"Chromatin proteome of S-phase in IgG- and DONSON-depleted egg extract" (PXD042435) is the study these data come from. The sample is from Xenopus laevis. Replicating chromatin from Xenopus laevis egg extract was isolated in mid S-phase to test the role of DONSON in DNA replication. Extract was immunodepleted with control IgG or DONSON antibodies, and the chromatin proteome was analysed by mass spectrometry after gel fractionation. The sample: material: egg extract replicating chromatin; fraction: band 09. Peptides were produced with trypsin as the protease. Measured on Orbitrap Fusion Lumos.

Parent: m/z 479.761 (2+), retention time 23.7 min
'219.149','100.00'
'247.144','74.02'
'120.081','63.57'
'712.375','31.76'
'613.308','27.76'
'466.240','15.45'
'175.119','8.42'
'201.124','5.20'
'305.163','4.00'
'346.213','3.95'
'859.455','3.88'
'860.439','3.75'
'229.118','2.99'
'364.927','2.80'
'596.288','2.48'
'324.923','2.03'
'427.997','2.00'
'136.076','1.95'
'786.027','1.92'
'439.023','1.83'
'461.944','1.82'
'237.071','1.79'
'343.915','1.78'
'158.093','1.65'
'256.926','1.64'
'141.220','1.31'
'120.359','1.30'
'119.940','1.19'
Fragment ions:
175.119 → y1 +R
466.240 → y4 +GSF
613.308 → y5 +F
712.375 → y6 +V
859.455 → y7 +F
247.144 → b2 +VF
346.213 → b3 +V
158.093 → y1-NH3
305.163 → y2-NH3
596.288 → y5-NH3
219.149 → a2
120.081 → Imm-F
Peptide call: VFVFGSFR
Confidence: near certain
Other contenders: -
PTMs: none
Chemical formula: C48H67N11O10
Explained intensity: 91%
Bonds covered: 5 of 7
Precursor neutral mass: 957.507 Da